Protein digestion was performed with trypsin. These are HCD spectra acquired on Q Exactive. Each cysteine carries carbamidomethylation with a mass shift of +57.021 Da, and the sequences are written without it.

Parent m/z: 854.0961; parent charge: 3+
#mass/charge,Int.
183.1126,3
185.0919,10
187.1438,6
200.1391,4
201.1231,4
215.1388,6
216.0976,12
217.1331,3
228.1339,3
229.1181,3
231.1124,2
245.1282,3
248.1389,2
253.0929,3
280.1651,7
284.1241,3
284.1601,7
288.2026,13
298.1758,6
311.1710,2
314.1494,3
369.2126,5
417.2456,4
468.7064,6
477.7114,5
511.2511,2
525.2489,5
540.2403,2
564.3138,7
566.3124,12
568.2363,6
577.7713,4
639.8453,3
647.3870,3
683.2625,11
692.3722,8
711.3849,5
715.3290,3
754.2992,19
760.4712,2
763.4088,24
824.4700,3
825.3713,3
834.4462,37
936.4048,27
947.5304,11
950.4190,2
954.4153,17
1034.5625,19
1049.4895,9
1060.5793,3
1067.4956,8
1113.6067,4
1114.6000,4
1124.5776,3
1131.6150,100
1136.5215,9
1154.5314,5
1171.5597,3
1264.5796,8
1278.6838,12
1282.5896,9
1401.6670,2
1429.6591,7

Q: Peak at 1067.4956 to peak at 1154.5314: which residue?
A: That is a gap of 87.0358, so it matches serine (S) (residue mass 87.0320).

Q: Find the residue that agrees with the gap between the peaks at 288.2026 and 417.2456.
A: The gap comes to 129.0430. The residue that fits is glutamate (E), residue mass 129.0426.

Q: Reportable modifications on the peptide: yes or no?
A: No, nothing to report.

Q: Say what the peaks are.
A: internal-VT-H2O at 183.1126, internal-PS at 185.0919, internal-TL-CO at 187.1438, internal-VT at 201.1231, internal-TL at 215.1388, internal-SQ at 216.0976, internal-FP-CO at 217.1331, internal-VE at 229.1181, internal-FP at 245.1282, internal-HD at 253.0929, internal-PSI-H2O at 280.1651, b3-H2O at 284.1241, y2 at 288.2026, internal-PSI at 298.1758, internal-PSIA at 369.2126, y3 at 417.2456, b9-H2O++ at 468.7064, b9++ at 477.7114, b10-H2O++ at 525.2489, a5 at 540.2403, y4 at 564.3138, y10++ at 566.3124, b5 at 568.2363, b11++ at 577.7713, y11++ at 639.8453, b6 at 683.2625, y5 at 692.3722, b13++ at 715.3290, b7 at 754.2992, y6 at 763.4088, y7 at 834.4462, b9-H2O at 936.4048, y8 at 947.5304, b9 at 954.4153, y9 at 1034.5625, b10-H2O at 1049.4895, b10 at 1067.4956, y10-H2O at 1113.6067, y10 at 1131.6150, b11-H2O at 1136.5215, b11 at 1154.5314, b12-H2O at 1264.5796, y11 at 1278.6838, b12 at 1282.5896, a13 at 1401.6670, b13 at 1429.6591

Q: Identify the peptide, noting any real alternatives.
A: DSVEHDAVTLSQFPSIAAQFELR, probability 99%

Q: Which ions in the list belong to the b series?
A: b5, b6, b7, b9, b10, b11, b12 and b13.